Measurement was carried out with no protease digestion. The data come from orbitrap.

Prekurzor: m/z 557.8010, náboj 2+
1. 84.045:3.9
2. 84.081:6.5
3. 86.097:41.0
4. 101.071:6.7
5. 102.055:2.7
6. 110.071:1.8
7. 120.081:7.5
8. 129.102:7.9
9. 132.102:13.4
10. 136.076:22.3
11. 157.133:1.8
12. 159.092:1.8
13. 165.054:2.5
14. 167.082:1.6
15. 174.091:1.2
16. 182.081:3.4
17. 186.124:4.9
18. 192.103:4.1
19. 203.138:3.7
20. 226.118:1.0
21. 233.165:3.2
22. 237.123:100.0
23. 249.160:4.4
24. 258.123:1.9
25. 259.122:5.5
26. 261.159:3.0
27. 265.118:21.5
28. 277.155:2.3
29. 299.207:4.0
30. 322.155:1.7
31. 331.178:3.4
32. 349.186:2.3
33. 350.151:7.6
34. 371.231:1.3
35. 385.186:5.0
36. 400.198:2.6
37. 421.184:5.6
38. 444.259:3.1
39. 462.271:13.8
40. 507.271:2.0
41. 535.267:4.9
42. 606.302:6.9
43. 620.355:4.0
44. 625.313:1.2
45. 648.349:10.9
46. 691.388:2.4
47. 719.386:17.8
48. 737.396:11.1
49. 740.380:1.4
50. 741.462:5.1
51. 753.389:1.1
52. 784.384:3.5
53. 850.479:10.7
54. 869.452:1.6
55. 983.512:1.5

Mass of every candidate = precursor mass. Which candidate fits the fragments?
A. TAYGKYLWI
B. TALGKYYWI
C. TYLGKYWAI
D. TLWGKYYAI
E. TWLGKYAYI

It is C, TYLGKYWAI.

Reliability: confident, 99%
Interpreted peaks: {"84.081": "immonium K-NH3", "86.097": "immonium L/I", "132.102": "y1+", "136.076": "immonium Y", "159.092": "immonium W", "186.124": "internal GK", "203.138": "y2+", "237.123": "a2+", "249.160": "internal YL-CO", "258.123": "internal WA", "265.118": "b2+", "277.155": "internal YL", "299.207": "internal LGK", "322.155": "internal YW-CO", "349.186": "internal GKY", "350.151": "internal YW", "421.184": "internal YWA", "462.271": "internal YLGK", "507.271": "y8++", "535.267": "internal GKYW", "737.396": "y6+", "850.479": "y7+"}